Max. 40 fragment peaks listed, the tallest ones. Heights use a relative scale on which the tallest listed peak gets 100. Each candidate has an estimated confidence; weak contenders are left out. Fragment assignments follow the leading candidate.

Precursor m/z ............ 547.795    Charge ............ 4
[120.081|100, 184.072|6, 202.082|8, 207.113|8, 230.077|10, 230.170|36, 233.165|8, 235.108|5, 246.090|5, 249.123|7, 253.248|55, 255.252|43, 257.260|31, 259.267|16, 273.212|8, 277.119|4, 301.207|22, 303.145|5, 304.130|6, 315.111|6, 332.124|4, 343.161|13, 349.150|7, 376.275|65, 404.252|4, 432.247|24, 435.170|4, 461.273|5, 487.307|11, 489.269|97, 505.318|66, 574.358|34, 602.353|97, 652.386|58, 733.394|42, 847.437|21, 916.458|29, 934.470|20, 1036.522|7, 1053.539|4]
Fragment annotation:
376.275,y1
505.318,y2
652.386,y3
301.207,b1
432.247,b2
489.269,b3
602.353,b4
733.394,b5
847.437,b6
934.470,b7
487.307,y2-H2O
916.458,b7-H2O
273.212,a1
404.252,a2
461.273,a3
574.358,a4
184.072,int(NS-H2O)
202.082,int(NS)
207.113,int(SF-CO)
230.077,int(ND)
235.108,int(SF)
246.090,int(MN)
249.123,int(FE-CO)
277.119,int(FE)
343.161,int(IND)
349.150,int(NSF)
120.081,immonium F
230.170,cleaved tag
Candidate peptides:
1. (+229.16)-AMGIMNSFINDIFEK(+229.16): 0.99
Modifications: a TMT 6/10/11-plex tag on the N-terminus and a TMT 6/10/11-plex tag on K15 | Formula: C93[13C]8H160N20[15N]2O27S2 | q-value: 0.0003 | Order not fixed by the main ion series: F8-I12

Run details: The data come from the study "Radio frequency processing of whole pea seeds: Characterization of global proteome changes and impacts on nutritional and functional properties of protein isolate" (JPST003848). The material is from Lathyrus oleraceus subsp. oleraceus. Experimental condition: material: seed protein isolate. Peptides were generated by digestion with trypsin. Measured on Q Exactive.